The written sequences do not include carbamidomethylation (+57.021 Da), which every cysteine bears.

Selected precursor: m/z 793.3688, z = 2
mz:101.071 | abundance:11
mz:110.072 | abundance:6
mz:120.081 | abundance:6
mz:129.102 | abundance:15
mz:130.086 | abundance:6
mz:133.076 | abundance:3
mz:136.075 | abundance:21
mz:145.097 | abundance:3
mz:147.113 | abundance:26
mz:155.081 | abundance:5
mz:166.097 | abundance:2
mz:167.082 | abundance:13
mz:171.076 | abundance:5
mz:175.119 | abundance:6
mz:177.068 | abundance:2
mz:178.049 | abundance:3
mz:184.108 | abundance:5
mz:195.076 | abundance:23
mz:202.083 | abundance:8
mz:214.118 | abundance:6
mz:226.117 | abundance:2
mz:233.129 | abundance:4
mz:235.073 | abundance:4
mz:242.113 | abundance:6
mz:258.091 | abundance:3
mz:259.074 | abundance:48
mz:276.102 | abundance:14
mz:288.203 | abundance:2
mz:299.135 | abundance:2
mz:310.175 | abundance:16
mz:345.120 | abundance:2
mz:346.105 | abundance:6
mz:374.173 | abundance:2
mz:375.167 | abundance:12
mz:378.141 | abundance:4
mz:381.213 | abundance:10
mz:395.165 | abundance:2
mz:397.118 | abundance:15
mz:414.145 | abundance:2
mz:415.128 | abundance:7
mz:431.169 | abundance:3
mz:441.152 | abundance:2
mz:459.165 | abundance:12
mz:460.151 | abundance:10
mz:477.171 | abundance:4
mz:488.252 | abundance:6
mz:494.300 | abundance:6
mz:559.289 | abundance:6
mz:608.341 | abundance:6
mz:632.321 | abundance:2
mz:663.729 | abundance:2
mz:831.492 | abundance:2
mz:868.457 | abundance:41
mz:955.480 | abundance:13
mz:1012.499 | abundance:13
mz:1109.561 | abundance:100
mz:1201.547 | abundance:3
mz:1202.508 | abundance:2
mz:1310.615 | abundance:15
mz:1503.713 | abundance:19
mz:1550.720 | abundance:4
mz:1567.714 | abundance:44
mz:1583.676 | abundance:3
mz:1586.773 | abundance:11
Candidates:
1) QM[Oxidation]SNPGSPYNLAYK (99%)
Modified residues: oxidation on M2
Molecular formula: C69H104N18O23S
Intensity explained: 64%
Backbone bonds with an ion: 10 of 13
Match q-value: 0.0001
Source protein: Renin receptor (atp6ap2, F1QIH1)
Residues: 321-334
Taxon: Danio rerio
Order taken from the database: Q1-M2, S3-N4, P8-Y9
Assigned peaks: y1 at 147.113 | y2 at 310.175 | y3 at 381.213 | y4 at 494.300 | y5 at 608.341 | y7 at 868.457 | y8 at 955.480 | y9 at 1012.499 | y10 at 1109.561 | b2 at 276.102 | b4 at 477.171 | y1-H2O at 129.102 | y1-NH3 at 130.086 | b2-H2O at 258.091 | b2-NH3 at 259.074 | b3-CH4SO at 299.135 | b3-H2O at 345.120 | b3-NH3 at 346.105 | b4-H2O at 459.165 | b4-NH3 at 460.151 | a1 at 101.071 | int. PG at 155.081 | int. SN at 202.083 | int. M[Oxidation]S at 235.073 | int. PGS at 242.113 | int. PYN at 375.167 | int. PYNL at 488.252 | int. PYNLA at 559.289 | immonium Y at 136.075

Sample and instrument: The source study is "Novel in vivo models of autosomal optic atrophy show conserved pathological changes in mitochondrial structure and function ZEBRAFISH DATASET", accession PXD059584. The sample was taken from Danio rerio. The sample: material: larval heads. The digesting enzyme was trypsin. MS/MS acquired on Q Exactive. Charge deconvolution was applied to those fragments whose charge was readable.